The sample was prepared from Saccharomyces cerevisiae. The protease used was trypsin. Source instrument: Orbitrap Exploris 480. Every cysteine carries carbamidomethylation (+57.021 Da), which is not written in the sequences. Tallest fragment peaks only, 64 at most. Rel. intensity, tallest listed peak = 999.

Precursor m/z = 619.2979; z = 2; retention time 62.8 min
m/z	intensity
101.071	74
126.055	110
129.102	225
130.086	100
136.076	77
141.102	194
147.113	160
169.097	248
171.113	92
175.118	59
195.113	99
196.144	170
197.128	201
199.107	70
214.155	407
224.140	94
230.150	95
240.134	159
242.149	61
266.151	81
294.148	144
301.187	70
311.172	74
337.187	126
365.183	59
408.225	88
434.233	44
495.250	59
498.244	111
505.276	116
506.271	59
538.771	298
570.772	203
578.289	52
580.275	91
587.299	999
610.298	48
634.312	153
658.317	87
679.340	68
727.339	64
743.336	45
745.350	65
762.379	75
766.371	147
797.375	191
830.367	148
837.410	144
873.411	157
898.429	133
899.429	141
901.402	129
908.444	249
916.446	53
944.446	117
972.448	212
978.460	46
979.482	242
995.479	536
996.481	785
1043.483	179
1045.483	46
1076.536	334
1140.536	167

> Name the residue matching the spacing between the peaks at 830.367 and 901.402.
The gap is 71.035, which matches alanine (A), residue mass 71.037.

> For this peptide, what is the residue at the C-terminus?
Lysine, K.

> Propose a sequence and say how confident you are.
- PPAAASYSQAM[+15.9949]K [0.99]

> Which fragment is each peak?
Q immonium at 101.071; y1-H2O at 129.102; y1-NH3 at 130.086; Y immonium at 136.076; y1 at 147.113; b2 at 195.113; y2-CH4SO at 230.150; int(PAA) at 240.134; b3 at 266.151; y2 at 294.148; y3-CH4SO at 301.187; int(PAAA) at 311.172; b4 at 337.187; y3 at 365.183; b5 at 408.225; b6 at 495.250; y11-CH4SO++ at 538.771; y11++ at 570.772; y5 at 580.275; p-CH4SO++ at 587.299; p-H2O++ at 610.298; b7 at 658.317; y6-CH4SO at 679.340; b8-H2O at 727.339; y6 at 743.336; b8 at 745.350; y7-CH4SO at 766.371; y7 at 830.367; y8-CH4SO at 837.410; b9 at 873.411; y8 at 901.402; y9-CH4SO at 908.444; a10 at 916.446; b10 at 944.446; y9 at 972.448; y10-CH4SO at 979.482; y10 at 1043.483; y11-CH4SO at 1076.536; y11 at 1140.536

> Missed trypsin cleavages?
None.

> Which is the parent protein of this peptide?
Protein MMF1, mitochondrial (MMF1, P40185), residues 30 to 41.

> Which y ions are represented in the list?
y1, y2, y3, y5, y6, y7, y8, y9, y10 and y11.

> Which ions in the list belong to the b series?
b2, b3, b4, b5, b6, b7, b8, b9 and b10.